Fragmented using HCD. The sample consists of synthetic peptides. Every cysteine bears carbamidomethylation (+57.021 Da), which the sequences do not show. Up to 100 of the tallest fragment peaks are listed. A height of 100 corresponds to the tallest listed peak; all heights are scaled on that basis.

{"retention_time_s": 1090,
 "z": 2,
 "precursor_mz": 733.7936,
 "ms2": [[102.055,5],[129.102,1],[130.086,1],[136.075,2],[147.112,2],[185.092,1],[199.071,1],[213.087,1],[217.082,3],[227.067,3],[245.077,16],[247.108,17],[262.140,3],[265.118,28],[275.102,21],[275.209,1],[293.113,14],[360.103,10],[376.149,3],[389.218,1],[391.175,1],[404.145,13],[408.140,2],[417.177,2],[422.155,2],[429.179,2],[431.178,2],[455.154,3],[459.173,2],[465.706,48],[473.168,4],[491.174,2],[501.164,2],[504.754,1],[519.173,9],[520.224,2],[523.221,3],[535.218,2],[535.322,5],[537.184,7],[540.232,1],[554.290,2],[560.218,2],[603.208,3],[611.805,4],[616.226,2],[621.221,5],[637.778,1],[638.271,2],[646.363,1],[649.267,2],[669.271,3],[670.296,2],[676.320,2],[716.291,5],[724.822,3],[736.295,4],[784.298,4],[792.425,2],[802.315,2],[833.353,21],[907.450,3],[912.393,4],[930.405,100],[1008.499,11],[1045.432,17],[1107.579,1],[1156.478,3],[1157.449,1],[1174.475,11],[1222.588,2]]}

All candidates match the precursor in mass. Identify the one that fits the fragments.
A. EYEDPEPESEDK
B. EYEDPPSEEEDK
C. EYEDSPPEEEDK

The answer is EYEDPPSEEEDK, option B.

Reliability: 0.99
Ions assigned: 930.405 is y8+ | 465.706 is y8++ | 265.118 is a2+ | 833.353 is y7+ | 275.102 is b2-H2O+ | 1045.432 is y9+ | 245.077 is int ED | 293.113 is b2+ | 404.145 is b3-H2O+ | 1174.475 is y10+ | 519.173 is b4-H2O+ | 537.184 is b4+ | 102.055 is a1+ | 912.393 is y8-H2O+ | 736.295 is y6+ | 262.140 is y2+ | 217.082 is int SE | 227.067 is int ED-H2O | 523.221 is y9++ | 669.271 is y11++ | 147.112 is y1+ | 422.155 is b3+ | 649.267 is y5+ | 520.224 is y4+ | 408.140 is int YED | 136.075 is imm(Y) | 616.226 is b5-H2O+ | 417.177 is y7++ | 1157.449 is y10-NH3+ | 185.092 is int PS | 199.071 is int SE-H2O | 213.087 is int DP | 129.102 is y1-H2O+ | 540.232 is int PPSEE | 130.086 is y1-NH3+